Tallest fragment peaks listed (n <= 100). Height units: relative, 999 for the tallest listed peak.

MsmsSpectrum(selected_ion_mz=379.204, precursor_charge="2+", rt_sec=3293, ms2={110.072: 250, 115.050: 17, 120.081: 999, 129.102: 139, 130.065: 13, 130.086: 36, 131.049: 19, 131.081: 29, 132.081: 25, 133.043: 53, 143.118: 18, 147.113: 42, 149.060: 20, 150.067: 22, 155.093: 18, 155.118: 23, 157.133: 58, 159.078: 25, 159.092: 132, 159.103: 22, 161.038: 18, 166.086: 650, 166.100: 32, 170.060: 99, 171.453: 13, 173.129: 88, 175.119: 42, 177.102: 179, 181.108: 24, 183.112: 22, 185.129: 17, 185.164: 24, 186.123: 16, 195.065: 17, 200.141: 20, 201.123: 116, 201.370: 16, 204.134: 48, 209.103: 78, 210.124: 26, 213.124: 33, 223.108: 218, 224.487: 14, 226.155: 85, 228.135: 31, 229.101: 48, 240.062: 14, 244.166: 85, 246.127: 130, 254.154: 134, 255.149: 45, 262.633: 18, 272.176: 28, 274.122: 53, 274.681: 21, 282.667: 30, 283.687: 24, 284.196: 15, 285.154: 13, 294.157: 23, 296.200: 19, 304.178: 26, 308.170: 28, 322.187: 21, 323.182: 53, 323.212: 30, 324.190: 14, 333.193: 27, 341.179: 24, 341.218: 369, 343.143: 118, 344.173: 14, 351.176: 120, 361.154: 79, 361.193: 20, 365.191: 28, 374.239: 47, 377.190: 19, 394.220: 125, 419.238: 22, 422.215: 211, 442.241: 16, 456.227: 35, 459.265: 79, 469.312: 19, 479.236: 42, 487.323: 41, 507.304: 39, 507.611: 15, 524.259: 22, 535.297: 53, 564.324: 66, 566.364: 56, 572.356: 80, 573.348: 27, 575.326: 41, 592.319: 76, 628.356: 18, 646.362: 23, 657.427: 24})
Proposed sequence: GGVHALGF, probability 0.90
PTMs: none | Molecular formula: C35H52N10O9 | Calculated monoisotopic mass: 756.3919 Da | Bonds covered: 5 of 7 | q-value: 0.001 | Protein: NACHT domain-containing protein (CHLRE_17g723450v5, A0A2K3CQG1) | Taxon: Chlamydomonas reinhardtii | Specificity: one end was not made by the enzyme | Stretches of unproven order: V3-H4
Fragment ions: 110.072 = imm H, 115.050 = b2, 120.081 = imm F, 166.086 = y1, 186.123 = a3, 223.108 = y2, 294.157 = internal GVH, 308.170 = internal VHA, 322.187 = internal HAL, 323.182 = a4, 351.176 = b4, 365.191 = internal GVHA, 394.220 = a5, 422.215 = b5, 507.304 = a6, 535.297 = b6, 564.324 = a7, 592.319 = b7

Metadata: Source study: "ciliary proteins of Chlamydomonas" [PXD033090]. Derived from Chlamydomonas reinhardtii. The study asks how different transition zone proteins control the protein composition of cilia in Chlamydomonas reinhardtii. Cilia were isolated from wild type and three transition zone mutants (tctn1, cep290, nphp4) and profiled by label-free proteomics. Recorded for this sample: strain: 21gr (CC-1690, mt+); genotype: wild type; material: cilia. Digestion was done with trypsin. Instrument: Q Exactive HF, HCD.